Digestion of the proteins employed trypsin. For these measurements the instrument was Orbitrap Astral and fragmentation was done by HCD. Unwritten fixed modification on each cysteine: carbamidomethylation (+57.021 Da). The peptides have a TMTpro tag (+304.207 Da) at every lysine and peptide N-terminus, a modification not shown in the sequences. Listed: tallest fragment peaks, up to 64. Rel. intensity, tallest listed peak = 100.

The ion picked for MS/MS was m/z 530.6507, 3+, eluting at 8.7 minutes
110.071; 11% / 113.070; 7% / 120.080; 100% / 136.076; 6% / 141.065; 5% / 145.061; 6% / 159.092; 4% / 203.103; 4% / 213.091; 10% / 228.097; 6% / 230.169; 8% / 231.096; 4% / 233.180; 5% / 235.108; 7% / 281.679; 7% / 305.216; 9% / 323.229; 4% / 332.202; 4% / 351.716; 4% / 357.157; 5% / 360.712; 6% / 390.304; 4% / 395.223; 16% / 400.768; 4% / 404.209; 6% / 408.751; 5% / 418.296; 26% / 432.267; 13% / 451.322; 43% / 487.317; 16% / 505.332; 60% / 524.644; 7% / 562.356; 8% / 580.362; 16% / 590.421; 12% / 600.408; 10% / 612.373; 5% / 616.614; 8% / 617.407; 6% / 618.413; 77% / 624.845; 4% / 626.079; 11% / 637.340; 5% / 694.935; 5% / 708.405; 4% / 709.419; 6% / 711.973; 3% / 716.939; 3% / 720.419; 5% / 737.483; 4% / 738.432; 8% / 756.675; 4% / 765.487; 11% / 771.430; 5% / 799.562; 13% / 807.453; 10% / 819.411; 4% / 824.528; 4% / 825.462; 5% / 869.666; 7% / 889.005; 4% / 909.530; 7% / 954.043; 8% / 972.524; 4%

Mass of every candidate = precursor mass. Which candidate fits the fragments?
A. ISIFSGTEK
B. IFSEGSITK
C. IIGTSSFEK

Answer: A

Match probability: 99%
Fragment annotation: 120.080 [imm(F)], 145.061 [internal-SG], 203.103 [internal-TE-CO], 231.096 [internal-TE], 235.108 [internal-FS], 281.679 [y2-H2O++], 305.216 [intact tag], 332.202 [y3-H2O++], 360.712 [y4-H2O++], 390.304 [a1], 418.296 [b1], 451.322 [y1], 487.317 [b2-H2O], 505.332 [b2], 524.644 [parent-H2O+++], 562.356 [y2-H2O], 580.362 [y2], 590.421 [a3], 600.408 [b3-H2O], 618.413 [b3], 720.419 [y4-H2O], 737.483 [a4], 738.432 [y4], 765.487 [b4], 807.453 [y5-H2O], 825.462 [y5], 909.530 [b6], 972.524 [y6]